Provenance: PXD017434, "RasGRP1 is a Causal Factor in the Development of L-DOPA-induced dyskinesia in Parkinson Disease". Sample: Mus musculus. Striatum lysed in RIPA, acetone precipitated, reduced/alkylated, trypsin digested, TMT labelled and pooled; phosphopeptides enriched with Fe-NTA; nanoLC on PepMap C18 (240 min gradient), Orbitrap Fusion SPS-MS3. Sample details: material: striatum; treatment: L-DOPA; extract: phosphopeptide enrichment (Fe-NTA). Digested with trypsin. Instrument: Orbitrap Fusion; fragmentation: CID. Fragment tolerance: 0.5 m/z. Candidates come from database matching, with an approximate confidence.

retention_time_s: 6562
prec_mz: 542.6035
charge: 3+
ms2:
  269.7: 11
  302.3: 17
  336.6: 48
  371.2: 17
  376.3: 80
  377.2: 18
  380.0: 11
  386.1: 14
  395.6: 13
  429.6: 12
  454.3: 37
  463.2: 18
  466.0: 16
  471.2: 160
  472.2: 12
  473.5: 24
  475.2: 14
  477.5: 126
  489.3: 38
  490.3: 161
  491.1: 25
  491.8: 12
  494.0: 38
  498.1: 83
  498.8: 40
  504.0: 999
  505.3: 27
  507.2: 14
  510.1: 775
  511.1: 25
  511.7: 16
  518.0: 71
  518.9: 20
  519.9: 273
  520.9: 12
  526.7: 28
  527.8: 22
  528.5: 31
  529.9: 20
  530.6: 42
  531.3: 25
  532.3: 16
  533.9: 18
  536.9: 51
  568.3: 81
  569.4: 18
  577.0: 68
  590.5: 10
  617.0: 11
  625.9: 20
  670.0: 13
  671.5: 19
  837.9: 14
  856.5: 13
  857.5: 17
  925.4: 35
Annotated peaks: 376.3 -> y1 +K(tmt) | 490.3 -> y2 +N | 925.4 -> b7-98 | 519.9 -> b8-98^2 | 577.0 -> b9-98^2 | 471.2 -> y6-17^2 or y6-18^2 | 510.1 -> precursor-98^3 | 377.2 -> y1 M+1 | 491.1 -> y2 M+1
Plausible peptides:
- (tmt)-LTGS(ph)TSS(ph)LNK(tmt): 40%
- (tmt)-LT(ph)GSTSS(ph)LNK(tmt): 30%
- (tmt)-LTGST(ph)SS(ph)LNK(tmt): 10%
- (tmt)-LTGS(ph)TS(ph)SLNK(tmt): 5%
Neutral mass: 1624.789 Da